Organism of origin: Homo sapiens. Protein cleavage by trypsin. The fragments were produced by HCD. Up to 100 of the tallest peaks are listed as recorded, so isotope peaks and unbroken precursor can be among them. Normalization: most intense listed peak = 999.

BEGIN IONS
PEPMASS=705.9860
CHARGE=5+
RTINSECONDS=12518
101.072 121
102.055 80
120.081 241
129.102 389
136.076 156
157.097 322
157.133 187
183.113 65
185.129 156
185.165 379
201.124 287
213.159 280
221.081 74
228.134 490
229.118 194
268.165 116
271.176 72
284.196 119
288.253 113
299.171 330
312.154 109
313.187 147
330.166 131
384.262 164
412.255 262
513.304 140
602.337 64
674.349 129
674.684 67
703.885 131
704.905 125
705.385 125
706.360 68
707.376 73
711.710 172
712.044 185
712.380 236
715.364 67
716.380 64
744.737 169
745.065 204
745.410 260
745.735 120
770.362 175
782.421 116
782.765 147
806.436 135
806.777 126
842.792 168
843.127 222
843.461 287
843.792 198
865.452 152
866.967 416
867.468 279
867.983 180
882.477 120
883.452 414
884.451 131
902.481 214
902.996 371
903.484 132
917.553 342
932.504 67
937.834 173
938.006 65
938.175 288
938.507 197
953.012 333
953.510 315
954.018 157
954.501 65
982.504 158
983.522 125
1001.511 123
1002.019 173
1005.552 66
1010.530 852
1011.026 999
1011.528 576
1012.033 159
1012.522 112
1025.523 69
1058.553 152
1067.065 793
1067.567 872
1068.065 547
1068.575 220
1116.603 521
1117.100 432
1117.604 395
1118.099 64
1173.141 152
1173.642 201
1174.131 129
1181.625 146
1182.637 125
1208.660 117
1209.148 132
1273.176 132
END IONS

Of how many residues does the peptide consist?
The peptide is 35 residues long.

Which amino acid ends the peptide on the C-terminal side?
K = lysine.

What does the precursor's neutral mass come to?
3524.894 Da, found by subtracting 1.00728 from the m/z and multiplying the difference by 5.

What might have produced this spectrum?
GVAALTSDPAVQAIVLDTASDVLDKASSLIEEAKK
Assignment confidence: almost certain, 99%
Close rivals: none in contention

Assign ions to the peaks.
101.072  Imm-Q
102.055  Imm-E
129.102  a(2)
157.097  b(2)
157.133  int. AL-CO
183.113  int. SL-H2O
185.129  int. AL
185.165  int. IV-CO
201.124  int. SL
213.159  int. IV
228.134  b(3)
229.118  int. LD
268.165  int. PAV
271.176  a(4)
284.196  int. AIV
299.171  b(4)
312.154  int. LDT-H2O
313.187  int. QAI
330.166  int. LDT
384.262  a(5)
412.255  b(5)
513.304  b(6)
711.710  y(20)^3+
712.044  y(20)^3+ isotope
712.380  y(20)^3+ 2nd isotope
715.364  b(8)
744.737  y(21)^3+
745.065  y(21)^3+ isotope
782.421  y(22)^3+
865.452  b(10)-H2O
866.967  y(16)^2+
867.468  y(16)^2+ isotope
883.452  b(10)
884.451  b(10) isotope
902.481  y(17)^2+
953.012  y(18)^2+
953.510  y(18)^2+ isotope
954.018  y(18)^2+ 2nd isotope
1001.511  y(19)-H2O^2+
1002.019  y(19)-NH3^2+
1010.530  y(19)^2+
1011.026  y(19)^2+ isotope
1011.528  y(19)^2+ 2nd isotope
1012.033  y(19)^2+ 3rd isotope
1067.065  y(20)^2+
1067.567  y(20)^2+ isotope
1068.065  y(20)^2+ 2nd isotope
1068.575  y(20)^2+ 3rd isotope
1116.603  y(21)^2+
1117.100  y(21)^2+ isotope
1117.604  y(21)^2+ 2nd isotope
1118.099  y(21)^2+ 3rd isotope
1173.141  y(22)^2+
1173.642  y(22)^2+ isotope
1181.625  b(13)
1182.637  b(13) isotope
1208.660  y(23)^2+

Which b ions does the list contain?
b2, b3, b4, b5, b6, b8, b10 and b13.